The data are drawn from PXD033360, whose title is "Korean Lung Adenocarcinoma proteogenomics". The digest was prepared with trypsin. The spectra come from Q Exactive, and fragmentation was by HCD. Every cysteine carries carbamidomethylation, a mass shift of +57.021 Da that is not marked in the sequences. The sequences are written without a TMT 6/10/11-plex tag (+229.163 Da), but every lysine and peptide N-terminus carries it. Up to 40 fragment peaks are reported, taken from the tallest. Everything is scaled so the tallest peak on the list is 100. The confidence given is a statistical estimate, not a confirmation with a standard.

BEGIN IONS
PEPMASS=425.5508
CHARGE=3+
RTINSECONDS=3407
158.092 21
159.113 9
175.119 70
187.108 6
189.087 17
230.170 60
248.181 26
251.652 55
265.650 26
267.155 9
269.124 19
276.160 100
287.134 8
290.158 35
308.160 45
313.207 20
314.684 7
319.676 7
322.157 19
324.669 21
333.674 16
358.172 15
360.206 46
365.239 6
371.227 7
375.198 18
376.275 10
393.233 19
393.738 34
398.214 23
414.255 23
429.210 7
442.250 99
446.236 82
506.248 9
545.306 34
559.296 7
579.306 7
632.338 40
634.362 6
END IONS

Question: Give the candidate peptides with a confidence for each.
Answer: M(+15.99)EHSVAAER (prob. 0.99)

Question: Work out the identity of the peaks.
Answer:
158.09	y1-NH3
175.12	y1
230.17	cleaved tag
287.13	y2-NH3
308.16	y6-NH3++
322.16	b3++
358.17	y3-NH3
375.20	y3
429.21	y4-NH3
442.25	b2-CH4SO
446.24	y4
506.25	b2
545.31	y5
579.31	b3-CH4SO
632.34	y6

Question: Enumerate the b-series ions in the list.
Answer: b2 and b3.

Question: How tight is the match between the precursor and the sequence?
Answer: By calculation the m/z is 425.5502, which means an error of +1.4 ppm.

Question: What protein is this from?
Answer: Acyl-coenzyme A thioesterase 11 (ACOT11, Q8WXI4), residues 172 to 180.

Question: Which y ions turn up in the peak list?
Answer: y1, y3, y4, y5 and y6.